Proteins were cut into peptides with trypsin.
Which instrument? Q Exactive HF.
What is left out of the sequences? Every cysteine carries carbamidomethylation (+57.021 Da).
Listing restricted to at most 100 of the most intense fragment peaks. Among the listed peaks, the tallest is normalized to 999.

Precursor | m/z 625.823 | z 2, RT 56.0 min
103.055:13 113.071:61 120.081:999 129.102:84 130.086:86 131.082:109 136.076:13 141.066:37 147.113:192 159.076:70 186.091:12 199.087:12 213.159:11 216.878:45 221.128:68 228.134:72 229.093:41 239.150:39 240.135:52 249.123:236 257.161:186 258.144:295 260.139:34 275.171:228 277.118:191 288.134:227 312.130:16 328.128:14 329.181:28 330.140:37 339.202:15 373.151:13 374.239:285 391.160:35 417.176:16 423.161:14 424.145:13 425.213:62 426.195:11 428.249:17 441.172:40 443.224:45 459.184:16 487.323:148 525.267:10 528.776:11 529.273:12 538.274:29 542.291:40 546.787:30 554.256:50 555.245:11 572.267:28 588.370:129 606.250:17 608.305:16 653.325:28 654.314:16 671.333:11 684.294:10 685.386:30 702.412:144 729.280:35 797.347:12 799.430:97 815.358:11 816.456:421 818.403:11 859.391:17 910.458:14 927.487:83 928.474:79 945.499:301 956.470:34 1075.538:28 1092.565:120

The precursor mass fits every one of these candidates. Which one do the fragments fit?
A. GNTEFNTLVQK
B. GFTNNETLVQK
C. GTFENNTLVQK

Candidate C. Match counts for b and y ions: 6 for A, 6 for B and 11 for C.

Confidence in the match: 0.99
Matched peaks: y_1 (147.113), y_2 (275.171), y_3 (374.239), y_4 (487.323), y_5 (588.370), y_6 (702.412), y_7 (816.456), y_8 (945.499), y_9 (1092.565), y_9++ (546.787), b_2 (159.076), y_1-H2O (129.102), y_1-NH3 (130.086), y_2-H2O (257.161), y_2-NH3 (258.144), y_6-NH3 (685.386), y_7-NH3 (799.430), y_8-H2O (927.487), y_8-NH3 (928.474), y_9-NH3 (1075.538), y_9-NH3++ (538.274), b_2-H2O (141.066), b_3-H2O (288.134), b_4-H2O (417.176), b_8-H2O (859.391), a_2 (131.082), internal LV (213.159), internal TF-CO (221.128), internal VQ (228.134), internal NN (229.093), internal TF (249.123), internal FE (277.118), internal NNT-H2O (312.130), internal NTL (329.181), internal NNT (330.140), internal FEN-H2O (373.151), internal FEN (391.160), internal NTLV (428.249), internal NNTL (443.224), internal ENNT (459.184), imm(F) (120.081)